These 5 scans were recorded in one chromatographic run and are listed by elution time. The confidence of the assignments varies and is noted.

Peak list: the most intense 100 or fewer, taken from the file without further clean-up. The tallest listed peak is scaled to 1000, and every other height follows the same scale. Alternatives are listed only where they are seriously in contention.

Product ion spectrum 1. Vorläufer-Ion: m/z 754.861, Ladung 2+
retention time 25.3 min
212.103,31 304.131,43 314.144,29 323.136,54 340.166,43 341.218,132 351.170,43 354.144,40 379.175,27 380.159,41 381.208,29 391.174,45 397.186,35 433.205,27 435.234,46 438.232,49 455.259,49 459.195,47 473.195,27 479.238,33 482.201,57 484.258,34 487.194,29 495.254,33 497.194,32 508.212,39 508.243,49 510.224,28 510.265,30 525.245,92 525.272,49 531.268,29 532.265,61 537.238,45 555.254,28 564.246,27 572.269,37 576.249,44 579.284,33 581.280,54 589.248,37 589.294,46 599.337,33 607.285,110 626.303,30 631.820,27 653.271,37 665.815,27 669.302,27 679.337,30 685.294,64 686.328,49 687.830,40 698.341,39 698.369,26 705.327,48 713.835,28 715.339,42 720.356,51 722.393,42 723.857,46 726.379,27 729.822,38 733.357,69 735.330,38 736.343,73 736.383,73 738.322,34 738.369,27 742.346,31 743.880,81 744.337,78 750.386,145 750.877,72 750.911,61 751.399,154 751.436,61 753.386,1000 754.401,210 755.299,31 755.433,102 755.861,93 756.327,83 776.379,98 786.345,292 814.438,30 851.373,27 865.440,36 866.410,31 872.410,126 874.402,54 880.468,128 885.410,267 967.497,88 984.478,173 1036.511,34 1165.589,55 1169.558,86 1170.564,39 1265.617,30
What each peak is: 381.21 y3 +AYK; 438.23 y4 +G; 525.27 y5 +S; 685.29 y6 +C(cam); 786.35 y7 +T; 885.41 y8 +V; 984.48 y9 +V; 1169.56 y11 +GQ; 212.10 b2 +(+26)-QG; 340.17 b3 +Q; 397.19 b4 +G; 525.25 b5 +Q; 508.24 y5-NH3; 669.30 y13-NH3++; 323.14 b3-NH3; 379.18 b4-H2O; 380.16 b4-NH3; 508.21 b5-NH3; 607.29 b6-NH3; 314.14 int QGQ; 1170.56 y11 13C
Interpretation: (+26)-QGQGQVVTC(cam)SGAYK [fairly confident]
Mods: an acetaldehyde adduct on the N-terminus and carbamidomethylation on C9; Cleavages seen: 10 of 13

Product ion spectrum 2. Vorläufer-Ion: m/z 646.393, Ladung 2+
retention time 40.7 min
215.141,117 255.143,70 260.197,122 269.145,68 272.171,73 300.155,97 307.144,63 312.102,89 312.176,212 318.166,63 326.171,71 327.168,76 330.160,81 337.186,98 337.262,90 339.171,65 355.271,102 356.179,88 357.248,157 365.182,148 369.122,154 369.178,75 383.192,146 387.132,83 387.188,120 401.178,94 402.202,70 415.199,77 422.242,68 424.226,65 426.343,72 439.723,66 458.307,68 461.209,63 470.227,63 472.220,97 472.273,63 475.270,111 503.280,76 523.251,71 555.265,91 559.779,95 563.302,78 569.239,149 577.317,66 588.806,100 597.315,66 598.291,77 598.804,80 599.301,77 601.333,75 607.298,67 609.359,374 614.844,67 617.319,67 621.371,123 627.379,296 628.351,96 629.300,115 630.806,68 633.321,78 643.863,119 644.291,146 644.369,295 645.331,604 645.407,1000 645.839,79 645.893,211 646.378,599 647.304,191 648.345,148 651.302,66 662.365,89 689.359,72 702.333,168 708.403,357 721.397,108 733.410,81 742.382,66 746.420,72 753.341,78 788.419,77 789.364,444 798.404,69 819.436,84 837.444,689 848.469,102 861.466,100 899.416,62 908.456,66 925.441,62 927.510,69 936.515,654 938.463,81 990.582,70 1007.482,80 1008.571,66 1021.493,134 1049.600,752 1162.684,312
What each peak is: 458.31 y4; 621.37 y5 +Y; 708.40 y6 +S; 837.44 y7 +E; 936.52 y8 +V; 1049.60 y9 +L; 1162.68 y10 +L; 355.27 b3 +KLL; 819.44 y7-H2O; 337.26 b3-H2O; 645.89 precursor++
Interpretation: KLLVESYVALR via the M+1 peak [confident]
Mods: none; Elemental formula: C60H103N15O16; Cleavages seen: 7 of 10

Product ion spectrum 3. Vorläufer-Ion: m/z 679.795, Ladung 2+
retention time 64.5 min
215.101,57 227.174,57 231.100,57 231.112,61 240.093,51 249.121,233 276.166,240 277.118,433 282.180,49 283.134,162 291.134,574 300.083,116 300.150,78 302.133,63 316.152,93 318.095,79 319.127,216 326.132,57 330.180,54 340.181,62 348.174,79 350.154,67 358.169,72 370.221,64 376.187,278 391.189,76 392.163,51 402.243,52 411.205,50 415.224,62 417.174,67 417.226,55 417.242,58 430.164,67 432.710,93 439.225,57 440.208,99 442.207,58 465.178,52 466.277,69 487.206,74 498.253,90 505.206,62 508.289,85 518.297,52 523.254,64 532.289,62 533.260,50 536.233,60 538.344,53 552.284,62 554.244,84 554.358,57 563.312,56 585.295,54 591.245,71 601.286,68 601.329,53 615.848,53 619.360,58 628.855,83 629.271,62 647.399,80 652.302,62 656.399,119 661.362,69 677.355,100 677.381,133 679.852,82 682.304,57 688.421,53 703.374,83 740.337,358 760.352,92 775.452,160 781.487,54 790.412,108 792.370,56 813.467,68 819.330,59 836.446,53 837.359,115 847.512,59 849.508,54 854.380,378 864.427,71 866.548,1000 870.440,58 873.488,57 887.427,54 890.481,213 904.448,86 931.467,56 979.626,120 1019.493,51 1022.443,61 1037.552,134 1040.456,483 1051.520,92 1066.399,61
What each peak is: 276.17 y2 +TR; 391.19 y3 +D; 740.34 y5 +WY; 854.38 y6 +N; 1040.46 y7 +W; 319.13 b2 +(+26)-EY; 505.21 b3 +W; 837.36 y6-NH3; 1022.44 y7-H2O; 487.21 b3-H2O; 1066.40 b7-NH3; 291.13 a2; 465.18 int WYD
Interpretation: (+26)-EYWNWYDTR [fairly confident]
Mods: an acetaldehyde adduct on the N-terminus; Cleavages seen: 5 of 8

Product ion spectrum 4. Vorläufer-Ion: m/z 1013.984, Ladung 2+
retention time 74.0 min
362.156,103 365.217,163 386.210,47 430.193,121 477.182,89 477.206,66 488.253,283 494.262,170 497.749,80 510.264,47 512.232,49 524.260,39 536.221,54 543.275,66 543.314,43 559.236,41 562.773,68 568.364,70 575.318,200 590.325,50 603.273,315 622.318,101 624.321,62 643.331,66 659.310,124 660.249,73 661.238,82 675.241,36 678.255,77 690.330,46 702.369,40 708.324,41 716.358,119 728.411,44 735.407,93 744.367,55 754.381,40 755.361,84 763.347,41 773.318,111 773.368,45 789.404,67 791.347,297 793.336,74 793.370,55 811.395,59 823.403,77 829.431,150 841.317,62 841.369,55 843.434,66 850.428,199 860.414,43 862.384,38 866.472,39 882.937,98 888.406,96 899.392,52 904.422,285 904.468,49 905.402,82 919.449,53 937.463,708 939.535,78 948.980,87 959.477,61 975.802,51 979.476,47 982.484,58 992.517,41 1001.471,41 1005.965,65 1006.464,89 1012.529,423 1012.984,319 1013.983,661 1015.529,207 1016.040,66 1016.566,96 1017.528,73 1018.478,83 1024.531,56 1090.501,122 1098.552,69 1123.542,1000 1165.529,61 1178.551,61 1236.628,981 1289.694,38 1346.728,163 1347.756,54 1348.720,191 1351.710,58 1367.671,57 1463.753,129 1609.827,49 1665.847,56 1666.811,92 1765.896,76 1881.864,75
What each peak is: 365.22 y3 +FAK; 494.26 y4 +E; 622.32 y5 +Q; 735.41 y6 +I; 850.43 y7 +D; 937.46 y8 +S; 1123.54 y9 +W; 1236.63 y10 +L; 1463.75 y12 +NI; 882.94 y15++ +VDS; 362.16 b3 +MMV; 477.18 b4 +D; 678.26 b6 +SN; 791.35 b7 +I; 904.42 b8 +L; 1090.50 b9 +W; 919.45 y8-H2O; 660.25 b6-H2O; 661.24 b6-NH3; 773.32 b7-H2O; 763.35 a7; 1013.98 precursor++; 430.19 int DSNI
Interpretation: MMVDSNILWSDIQEFAK [confident]
Mods: none; Elemental formula: C90H139N21O28S2; Cleavages seen: 13 of 16

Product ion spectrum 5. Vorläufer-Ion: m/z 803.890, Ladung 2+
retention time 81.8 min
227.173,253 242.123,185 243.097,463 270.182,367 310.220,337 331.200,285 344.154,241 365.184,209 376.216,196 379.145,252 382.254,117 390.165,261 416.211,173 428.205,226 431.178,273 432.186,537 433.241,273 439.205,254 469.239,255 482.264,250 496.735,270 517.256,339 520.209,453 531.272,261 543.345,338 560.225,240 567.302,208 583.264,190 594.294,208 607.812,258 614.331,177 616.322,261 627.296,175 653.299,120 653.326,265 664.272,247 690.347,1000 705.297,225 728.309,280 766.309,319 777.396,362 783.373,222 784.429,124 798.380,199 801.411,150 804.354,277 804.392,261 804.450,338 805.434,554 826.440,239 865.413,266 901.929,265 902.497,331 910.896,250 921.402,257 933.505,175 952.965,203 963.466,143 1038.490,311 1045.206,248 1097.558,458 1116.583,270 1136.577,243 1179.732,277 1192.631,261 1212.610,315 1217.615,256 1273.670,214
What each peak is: none
Interpretation: unassigned

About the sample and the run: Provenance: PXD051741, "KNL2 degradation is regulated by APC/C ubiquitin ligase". Sample from Arabidopsis thaliana. The sample: extract: IgG bead affinity purification, in-gel tryptic digest. Proteins were cut into peptides with trypsin. MS used: maXis.